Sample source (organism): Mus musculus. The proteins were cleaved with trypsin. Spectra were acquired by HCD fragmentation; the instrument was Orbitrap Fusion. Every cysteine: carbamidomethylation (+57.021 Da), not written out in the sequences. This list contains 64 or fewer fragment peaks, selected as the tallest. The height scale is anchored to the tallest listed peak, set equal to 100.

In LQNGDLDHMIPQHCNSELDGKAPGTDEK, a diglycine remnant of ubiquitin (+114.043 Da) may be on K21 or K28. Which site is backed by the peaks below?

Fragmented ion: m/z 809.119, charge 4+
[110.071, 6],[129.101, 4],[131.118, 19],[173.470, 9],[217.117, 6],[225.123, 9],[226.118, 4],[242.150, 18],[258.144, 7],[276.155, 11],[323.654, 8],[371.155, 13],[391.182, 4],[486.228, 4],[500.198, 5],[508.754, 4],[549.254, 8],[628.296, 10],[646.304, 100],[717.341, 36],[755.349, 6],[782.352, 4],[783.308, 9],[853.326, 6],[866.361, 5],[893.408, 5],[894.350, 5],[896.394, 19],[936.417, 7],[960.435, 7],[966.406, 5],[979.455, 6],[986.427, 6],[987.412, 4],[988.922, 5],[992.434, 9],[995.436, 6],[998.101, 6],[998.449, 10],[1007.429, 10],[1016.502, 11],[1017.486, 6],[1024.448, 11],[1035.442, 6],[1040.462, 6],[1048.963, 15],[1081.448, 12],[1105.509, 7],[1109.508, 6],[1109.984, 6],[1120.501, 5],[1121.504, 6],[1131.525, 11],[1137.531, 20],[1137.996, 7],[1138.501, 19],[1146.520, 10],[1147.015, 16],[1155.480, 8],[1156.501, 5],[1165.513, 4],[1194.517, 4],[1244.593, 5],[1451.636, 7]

With the modification on K21 there is a fit to y2 at 276.155, y6 at 646.304 and y7 at 717.341; with it on K28 there is not. site: K21 | peptide: LQNGDLDHMIPQHCNSELDGK[GG]APGTDEK.

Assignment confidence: 99%
Fragment annotation: y2 at 276.155, y3 at 391.182, y5 at 549.254, y6 at 646.304, y6++ at 323.654, y7 at 717.341, y9 at 1016.502, y9++ at 508.754, y10 at 1131.525, y11 at 1244.593, y16++ at 936.417, y18++ at 1048.963, y19++ at 1105.509, y26+++ at 998.101, b2 at 242.150, b8 at 893.408, b9 at 1024.448, b10 at 1137.531, b17++ at 995.436, b19++ at 1109.508, b20++ at 1137.996, y1-H2O at 129.101, y2-H2O at 258.144, y6-H2O at 628.296, y18-NH3++ at 1040.462, b2-NH3 at 225.123, b9-NH3 at 1007.429, b10-NH3 at 1120.501, b17-H2O++ at 986.427, PQ internal at 226.118, PGTD internal at 371.155, DGK[GG]A internal at 486.228, PGTDE internal at 500.198, imm H at 110.071, b10-NH3 isotope at 1121.504, b20++ isotope at 1138.501